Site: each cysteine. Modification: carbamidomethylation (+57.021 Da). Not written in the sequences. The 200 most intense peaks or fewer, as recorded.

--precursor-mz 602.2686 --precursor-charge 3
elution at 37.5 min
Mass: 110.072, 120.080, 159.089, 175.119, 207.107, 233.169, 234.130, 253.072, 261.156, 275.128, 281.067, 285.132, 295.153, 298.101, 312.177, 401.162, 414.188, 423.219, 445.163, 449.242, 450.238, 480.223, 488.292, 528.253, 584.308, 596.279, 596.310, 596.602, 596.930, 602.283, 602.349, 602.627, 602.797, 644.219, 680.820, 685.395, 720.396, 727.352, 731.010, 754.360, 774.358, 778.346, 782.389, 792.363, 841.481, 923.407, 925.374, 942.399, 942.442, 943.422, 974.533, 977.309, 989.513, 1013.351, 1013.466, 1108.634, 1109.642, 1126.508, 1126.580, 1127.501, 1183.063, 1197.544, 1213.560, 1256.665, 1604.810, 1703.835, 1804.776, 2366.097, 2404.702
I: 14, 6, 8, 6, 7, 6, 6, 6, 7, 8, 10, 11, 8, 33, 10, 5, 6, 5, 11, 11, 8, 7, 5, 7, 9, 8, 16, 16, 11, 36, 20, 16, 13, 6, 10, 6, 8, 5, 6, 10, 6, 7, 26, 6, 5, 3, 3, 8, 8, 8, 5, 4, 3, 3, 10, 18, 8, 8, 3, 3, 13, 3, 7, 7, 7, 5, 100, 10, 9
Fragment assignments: y1 = 175.12, y2 = 312.18, y3 = 449.24, y4 = 596.31, y5 = 782.39, y6 = 942.40, y7 = 1013.47, y9 = 1213.56, y10^2 = 680.82, y11^2 = 754.36, b2 = 298.10, b3 = 445.16, b6 = 792.36, y2-17 = 295.15, y6-17 = 925.37, b6-18 = 774.36, precursor-18^3 = 596.28, precursor-17^3 = 596.60, immonium H = 110.07, immonium F = 120.08, immonium W = 159.09
Ranked matches: {"CHFFSLACWFHHR": "99%"}
Mods: only the fixed ones
Molecular formula: C84H109N25O17S2
Monoisotopic mass: 1803.7875 Da
Explained intensity: 33%
Cleavages seen: 10 of 12
Protein: Napsin-A (Napsa, O09043)
Residues: 104-116

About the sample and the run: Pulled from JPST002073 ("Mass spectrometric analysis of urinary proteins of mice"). Species of origin: Mus musculus. Sample conditions: material: urine. Digestion: trypsin. Instrument = TripleTOF 5600.